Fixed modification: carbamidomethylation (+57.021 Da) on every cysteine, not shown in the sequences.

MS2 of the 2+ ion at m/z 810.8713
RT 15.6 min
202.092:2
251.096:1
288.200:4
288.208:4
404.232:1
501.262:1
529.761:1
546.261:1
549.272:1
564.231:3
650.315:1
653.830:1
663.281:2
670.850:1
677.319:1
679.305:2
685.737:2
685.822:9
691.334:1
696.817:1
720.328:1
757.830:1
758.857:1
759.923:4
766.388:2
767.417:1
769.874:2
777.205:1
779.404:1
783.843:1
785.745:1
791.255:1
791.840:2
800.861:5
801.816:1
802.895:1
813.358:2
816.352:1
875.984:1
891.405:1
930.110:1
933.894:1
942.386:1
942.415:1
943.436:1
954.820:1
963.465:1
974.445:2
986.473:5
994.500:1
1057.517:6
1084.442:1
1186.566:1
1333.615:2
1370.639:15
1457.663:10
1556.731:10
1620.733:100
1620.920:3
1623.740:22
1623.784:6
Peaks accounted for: 288.200: y2 +IR; 679.305: y5 +EM(+15.99)D; 816.352: y6 +H; 986.473: y8 +GL; 1057.517: y9 +A; 1186.566: y10 +E; 1370.639: y12 +PS; 685.822: y12++; 1457.663: y13 +S; 564.231: b5; 942.415: b9; 677.319: y12-NH3++; 720.328: y13-H2O++; 1620.733: precursor
Match: YSPSEAGLHEM(+15.99)DIR
Confidence: confident
Other candidates: none
PTMs: oxidation on M11; Chemical formula: C68H105N19O25S; Precursor error: +1.9 ppm; Source protein: Filamin-A (Flna, Q8BTM8); Position in protein: 1832-1845; Order not shown by the fragments: P3-S4, G7-L8, E10-D12, I13-R14

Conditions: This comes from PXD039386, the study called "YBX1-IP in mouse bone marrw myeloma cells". The specimen is from Mus musculus. Sample conditions: material: bone marrow myeloma cells; treatment: immunoprecipitation with anti-YBX1 antibody; extract: YBX1 immunoprecipitate, in-gel trypsin digest. Enzymatic digestion was performed using trypsin. Precursors were fragmented using CID; instrument: Q Exactive HF.